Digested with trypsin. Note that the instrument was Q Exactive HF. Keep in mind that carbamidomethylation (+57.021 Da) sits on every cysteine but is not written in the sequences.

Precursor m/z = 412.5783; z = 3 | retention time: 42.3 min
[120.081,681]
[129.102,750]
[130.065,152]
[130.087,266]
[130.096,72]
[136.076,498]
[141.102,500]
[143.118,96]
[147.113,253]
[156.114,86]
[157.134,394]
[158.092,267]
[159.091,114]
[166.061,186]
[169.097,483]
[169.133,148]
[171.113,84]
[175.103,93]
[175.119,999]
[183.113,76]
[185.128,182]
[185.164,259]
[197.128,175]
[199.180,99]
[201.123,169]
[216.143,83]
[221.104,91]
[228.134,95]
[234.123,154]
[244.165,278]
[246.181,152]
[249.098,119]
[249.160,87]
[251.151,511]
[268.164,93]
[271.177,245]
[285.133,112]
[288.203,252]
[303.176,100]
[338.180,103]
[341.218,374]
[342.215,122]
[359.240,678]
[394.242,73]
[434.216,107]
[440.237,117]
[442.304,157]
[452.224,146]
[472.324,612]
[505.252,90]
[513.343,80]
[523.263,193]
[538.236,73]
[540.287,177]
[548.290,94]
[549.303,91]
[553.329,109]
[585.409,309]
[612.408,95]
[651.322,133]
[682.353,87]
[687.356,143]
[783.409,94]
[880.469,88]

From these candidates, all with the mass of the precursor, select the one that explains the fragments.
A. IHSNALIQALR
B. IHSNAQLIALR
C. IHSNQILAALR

B, namely IHSNAQLIALR. The matched b and y ions number 7 for A, 10 for B and 6 for C.

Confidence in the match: confident
Assigned peaks:
158.092,y1-NH3+
175.119,y1+
251.151,b2+
271.177,y2-NH3+
288.203,y2+
338.180,b3+
342.215,y3-NH3+
359.240,y3+
434.216,b4-H2O+
452.224,b4+
472.324,y4+
505.252,b5-H2O+
523.263,b5+
585.409,y5+
651.322,b6+